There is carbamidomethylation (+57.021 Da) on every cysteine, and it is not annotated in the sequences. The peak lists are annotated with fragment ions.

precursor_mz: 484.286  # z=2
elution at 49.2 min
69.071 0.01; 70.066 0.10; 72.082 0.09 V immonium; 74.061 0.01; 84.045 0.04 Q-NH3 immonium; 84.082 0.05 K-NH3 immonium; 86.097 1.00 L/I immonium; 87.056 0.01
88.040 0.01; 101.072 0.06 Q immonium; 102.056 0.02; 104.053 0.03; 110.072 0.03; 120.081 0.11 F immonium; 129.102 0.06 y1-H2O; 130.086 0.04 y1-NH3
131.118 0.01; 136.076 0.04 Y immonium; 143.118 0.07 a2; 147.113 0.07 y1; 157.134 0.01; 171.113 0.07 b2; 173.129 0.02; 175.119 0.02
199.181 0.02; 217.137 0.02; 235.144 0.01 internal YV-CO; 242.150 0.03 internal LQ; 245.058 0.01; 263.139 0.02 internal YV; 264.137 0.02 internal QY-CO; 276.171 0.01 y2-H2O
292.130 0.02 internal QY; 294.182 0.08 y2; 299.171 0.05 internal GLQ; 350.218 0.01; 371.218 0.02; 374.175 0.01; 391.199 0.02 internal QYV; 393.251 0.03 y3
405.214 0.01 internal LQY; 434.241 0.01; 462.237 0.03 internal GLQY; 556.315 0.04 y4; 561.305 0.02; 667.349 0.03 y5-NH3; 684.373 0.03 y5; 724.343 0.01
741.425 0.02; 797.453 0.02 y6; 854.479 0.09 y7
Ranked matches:
1. LGLQYVFK (prob. 99%)
PTMs: none; Formula: C48H74N10O11; Calculated mass: 966.5539 Da; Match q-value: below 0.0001; Neutral mass: 966.557 Da; Order not fixed by the main ion series: none

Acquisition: Proteins were cut into peptides with trypsin. Peptides were fragmented with HCD.